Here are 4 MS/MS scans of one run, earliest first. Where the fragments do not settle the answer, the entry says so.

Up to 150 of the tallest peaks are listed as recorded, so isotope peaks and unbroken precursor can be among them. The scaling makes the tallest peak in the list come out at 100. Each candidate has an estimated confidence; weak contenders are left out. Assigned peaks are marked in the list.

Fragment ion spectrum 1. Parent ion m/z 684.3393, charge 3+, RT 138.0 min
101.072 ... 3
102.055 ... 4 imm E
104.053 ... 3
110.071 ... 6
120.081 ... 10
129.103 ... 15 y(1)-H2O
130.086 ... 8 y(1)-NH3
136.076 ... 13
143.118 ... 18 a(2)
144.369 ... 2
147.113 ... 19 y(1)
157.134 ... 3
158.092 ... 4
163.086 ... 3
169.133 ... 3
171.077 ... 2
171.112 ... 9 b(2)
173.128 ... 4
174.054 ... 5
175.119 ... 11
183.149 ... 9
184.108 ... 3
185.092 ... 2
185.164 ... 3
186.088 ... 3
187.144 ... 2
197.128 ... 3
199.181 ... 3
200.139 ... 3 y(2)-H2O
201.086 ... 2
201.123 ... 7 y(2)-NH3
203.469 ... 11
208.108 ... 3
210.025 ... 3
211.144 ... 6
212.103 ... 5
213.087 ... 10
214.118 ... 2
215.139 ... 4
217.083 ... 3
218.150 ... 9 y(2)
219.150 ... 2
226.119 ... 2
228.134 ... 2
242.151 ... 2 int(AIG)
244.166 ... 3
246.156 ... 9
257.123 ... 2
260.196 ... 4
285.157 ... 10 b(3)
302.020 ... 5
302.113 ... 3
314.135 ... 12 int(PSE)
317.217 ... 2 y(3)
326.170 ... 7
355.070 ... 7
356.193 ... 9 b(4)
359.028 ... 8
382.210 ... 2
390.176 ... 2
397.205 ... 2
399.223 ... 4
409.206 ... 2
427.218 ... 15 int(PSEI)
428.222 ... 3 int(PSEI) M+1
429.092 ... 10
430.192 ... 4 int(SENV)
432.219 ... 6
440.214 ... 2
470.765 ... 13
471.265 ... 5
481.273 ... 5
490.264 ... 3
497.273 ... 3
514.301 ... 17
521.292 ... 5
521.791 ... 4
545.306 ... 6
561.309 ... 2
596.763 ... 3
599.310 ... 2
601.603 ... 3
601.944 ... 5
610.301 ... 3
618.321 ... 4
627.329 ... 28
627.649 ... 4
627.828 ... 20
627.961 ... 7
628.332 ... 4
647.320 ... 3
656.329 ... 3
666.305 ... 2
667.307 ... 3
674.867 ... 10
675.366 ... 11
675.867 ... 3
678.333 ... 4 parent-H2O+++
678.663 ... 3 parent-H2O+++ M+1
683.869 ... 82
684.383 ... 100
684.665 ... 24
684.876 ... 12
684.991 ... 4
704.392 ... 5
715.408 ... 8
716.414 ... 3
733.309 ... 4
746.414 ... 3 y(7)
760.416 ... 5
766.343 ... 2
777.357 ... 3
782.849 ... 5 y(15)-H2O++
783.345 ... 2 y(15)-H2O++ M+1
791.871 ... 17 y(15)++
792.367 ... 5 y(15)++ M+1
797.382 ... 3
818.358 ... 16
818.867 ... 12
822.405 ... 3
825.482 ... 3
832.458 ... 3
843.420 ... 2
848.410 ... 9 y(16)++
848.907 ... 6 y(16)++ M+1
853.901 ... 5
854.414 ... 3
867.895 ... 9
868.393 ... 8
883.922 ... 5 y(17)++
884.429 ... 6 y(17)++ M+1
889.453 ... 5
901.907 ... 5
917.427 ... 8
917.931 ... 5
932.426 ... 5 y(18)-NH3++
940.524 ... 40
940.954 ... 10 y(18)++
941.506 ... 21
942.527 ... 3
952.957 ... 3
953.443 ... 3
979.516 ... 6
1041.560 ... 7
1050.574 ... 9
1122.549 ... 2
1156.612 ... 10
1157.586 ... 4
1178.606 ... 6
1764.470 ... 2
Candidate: AVNAIGVSEPSEISENVVAK + a calcium ion in place of two protons (+37.947 Da) (site open), 0.40

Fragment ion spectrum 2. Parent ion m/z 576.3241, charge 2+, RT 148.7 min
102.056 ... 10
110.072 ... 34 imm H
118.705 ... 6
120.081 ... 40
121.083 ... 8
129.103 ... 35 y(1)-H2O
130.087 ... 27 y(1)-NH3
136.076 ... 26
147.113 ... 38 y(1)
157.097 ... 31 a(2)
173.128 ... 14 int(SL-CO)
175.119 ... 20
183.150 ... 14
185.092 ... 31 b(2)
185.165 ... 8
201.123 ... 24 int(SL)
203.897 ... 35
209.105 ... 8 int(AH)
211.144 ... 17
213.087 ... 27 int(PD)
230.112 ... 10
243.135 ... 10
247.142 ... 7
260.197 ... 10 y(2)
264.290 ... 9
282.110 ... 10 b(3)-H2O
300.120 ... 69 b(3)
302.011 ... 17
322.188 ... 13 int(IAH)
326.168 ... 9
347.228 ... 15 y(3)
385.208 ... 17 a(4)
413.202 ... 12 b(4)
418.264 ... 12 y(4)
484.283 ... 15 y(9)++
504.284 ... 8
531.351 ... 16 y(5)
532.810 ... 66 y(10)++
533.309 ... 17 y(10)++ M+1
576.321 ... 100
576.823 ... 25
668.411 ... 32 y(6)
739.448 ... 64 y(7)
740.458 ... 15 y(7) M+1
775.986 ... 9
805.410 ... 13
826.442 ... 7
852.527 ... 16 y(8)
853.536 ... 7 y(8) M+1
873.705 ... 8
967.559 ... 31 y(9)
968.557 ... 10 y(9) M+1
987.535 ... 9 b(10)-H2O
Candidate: SPDIAHLASLK, 0.99
Calculated monoisotopic mass: 1150.6346 Da | Backbone bonds with an ion: 10 of 10 | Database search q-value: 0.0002 | Protein's organism: Homo sapiens | Peptide ends: one end was not made by the enzyme

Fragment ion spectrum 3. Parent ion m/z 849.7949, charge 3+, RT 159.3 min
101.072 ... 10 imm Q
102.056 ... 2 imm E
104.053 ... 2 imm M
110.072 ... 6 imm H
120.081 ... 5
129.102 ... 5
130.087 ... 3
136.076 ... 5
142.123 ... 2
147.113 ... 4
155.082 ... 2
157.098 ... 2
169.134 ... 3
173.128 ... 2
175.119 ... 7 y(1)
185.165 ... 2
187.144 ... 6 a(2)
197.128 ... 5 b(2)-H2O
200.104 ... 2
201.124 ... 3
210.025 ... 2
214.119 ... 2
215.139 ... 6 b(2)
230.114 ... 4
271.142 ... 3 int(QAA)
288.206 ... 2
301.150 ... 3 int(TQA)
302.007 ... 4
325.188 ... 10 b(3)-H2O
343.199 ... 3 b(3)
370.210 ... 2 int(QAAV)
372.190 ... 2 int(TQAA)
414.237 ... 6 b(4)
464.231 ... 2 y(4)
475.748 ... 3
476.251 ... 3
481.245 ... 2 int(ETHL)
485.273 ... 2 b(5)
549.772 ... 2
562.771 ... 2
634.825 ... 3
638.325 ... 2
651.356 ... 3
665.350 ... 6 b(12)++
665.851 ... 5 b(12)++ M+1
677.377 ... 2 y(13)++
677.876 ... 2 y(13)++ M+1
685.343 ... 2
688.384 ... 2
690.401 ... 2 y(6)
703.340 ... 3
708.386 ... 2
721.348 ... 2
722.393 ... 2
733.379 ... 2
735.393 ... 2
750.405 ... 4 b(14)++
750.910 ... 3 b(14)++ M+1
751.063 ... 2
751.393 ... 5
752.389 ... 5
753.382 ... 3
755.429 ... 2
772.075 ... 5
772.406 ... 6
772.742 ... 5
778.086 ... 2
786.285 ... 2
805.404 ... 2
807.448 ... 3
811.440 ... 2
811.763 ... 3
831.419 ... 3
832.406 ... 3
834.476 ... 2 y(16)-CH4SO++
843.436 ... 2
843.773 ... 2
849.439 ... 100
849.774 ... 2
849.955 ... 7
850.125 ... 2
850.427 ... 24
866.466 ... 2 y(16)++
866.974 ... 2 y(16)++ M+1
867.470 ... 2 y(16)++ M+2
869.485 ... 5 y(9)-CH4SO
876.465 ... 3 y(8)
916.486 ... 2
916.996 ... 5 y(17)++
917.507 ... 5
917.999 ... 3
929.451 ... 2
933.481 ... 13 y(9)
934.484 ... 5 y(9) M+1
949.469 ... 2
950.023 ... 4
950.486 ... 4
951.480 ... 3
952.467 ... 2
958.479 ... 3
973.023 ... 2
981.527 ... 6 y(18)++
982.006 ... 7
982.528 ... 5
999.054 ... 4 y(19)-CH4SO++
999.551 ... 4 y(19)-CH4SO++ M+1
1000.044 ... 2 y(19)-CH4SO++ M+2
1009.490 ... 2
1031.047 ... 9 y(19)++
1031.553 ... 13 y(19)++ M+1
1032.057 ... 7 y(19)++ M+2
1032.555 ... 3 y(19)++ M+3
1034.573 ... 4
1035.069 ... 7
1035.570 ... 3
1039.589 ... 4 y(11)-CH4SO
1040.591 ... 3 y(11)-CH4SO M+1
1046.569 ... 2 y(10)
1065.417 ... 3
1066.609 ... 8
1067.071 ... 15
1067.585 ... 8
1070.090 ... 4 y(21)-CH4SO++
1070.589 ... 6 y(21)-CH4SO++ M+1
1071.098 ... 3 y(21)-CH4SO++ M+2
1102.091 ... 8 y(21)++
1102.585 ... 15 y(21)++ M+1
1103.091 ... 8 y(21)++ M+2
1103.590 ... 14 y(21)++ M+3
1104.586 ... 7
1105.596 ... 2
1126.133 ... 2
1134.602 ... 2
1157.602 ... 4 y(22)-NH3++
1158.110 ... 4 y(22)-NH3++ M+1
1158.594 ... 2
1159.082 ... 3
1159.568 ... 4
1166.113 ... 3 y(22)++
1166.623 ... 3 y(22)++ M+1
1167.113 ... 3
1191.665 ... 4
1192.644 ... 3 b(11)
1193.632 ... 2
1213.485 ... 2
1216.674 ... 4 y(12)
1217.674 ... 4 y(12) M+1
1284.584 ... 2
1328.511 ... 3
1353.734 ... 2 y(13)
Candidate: LTQAAVETHLQHLGIGGELIM[+15.9949]AAR via the M+2 peak, 0.99
Calculated monoisotopic mass: 2544.3482 Da | Backbone bonds with an ion: 15 of 23 | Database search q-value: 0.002 | Protein's organism: Homo sapiens

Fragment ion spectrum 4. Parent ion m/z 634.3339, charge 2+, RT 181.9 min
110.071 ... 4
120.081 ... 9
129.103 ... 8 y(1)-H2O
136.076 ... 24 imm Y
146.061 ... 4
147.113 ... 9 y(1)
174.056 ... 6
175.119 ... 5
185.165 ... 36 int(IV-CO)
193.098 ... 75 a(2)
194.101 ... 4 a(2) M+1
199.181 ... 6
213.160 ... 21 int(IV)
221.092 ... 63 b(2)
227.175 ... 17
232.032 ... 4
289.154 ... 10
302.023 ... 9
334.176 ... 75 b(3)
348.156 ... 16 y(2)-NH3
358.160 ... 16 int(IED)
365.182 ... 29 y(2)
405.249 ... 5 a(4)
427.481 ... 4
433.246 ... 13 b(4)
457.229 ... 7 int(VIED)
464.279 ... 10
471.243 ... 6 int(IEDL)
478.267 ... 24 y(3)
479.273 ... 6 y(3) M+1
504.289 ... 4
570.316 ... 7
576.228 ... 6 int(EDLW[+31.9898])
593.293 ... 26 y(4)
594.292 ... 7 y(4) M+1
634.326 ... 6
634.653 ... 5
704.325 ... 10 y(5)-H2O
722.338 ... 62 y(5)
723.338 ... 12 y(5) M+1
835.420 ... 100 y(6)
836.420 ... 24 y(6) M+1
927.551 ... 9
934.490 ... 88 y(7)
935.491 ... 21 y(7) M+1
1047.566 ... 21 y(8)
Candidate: GYIVIEDLW[+31.9898]K, 0.90
Calculated monoisotopic mass: 1266.6496 Da | Backbone bonds with an ion: 8 of 9 | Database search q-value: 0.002 | Protein's organism: Homo sapiens

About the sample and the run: The sample was sourced from Homo sapiens. Left ventricular myocardial biopsies from patients with aortic valve stenosis, mitral valve regurgitation and healthy donor hearts were profiled by label-free proteomics to find disease- and sex-specific protein changes. Individual samples were measured on an Orbitrap Fusion, and a pooled reference peptide mix from all groups was measured on a Q Exactive HF-X. Recorded for this sample: run type: pooled QC; method: Q Exactive HF-X, label-free data-dependent acquisition, unfractionated. Digested with trypsin. Ion dissociation was performed by HCD.